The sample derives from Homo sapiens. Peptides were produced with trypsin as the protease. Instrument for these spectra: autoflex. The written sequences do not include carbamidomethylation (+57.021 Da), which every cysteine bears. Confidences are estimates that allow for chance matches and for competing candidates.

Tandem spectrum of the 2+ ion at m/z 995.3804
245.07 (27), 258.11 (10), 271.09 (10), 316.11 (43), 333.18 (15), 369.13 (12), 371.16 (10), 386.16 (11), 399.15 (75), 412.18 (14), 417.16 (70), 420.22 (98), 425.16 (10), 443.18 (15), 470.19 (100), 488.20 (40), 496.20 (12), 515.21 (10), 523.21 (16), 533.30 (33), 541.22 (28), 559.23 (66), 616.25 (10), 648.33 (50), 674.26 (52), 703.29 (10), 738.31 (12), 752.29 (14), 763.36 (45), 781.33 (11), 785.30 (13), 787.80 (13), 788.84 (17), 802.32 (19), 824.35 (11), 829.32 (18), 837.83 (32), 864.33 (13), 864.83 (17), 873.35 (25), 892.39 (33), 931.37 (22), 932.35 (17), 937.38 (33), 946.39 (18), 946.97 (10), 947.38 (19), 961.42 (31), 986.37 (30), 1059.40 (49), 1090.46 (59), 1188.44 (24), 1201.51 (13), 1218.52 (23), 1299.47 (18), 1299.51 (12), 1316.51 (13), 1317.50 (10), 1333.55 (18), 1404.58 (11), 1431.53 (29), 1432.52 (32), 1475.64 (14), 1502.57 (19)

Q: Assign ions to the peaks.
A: 470.19 -> b(5)-H2O, 420.22 -> y(4), 399.15 -> b(4)-H2O, 417.16 -> b(4), 559.23 -> b(6), 1090.46 -> y(10)-H3PO4, 674.26 -> b(7), 648.33 -> y(6), 1059.40 -> y(9), 763.36 -> y(7), 316.11 -> b(3), 488.20 -> b(5), 892.39 -> y(8), 533.30 -> y(5), 837.83 -> y(15)^2, 961.42 -> y(9)-H3PO4, 986.37 -> precursor-H2O^2, 1431.53 -> y(12), 541.22 -> b(6)-H2O, 245.07 -> b(2), 873.35 -> y(16)^2, 1188.44 -> y(10), 1218.52 -> y(11)-H3PO4, 931.37 -> b(9), 802.32 -> b(8), 1502.57 -> y(13), 1333.55 -> y(12)-H3PO4, 829.32 -> y(15)-NH3^2, 946.39 -> precursor-H3PO4^2, 1299.47 -> y(11)-NH3, 864.83 -> y(16)-NH3^2, 788.84 -> y(15)-H3PO4^2, 333.18 -> y(3), 1475.64 -> y(14)-H3PO4, 1316.51 -> y(11), 864.33 -> y(16)-H2O^2, 785.30 -> b(8)-NH3, 738.31 -> y(14)-H3PO4^2, 386.16 -> internal-AADQ, 1404.58 -> y(13)-H3PO4, 824.35 -> y(16)-H3PO4^2, 258.11 -> internal-QE

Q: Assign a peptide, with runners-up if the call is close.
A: {"DEATAADQES[Phospho]EDDLSASR": "confident"}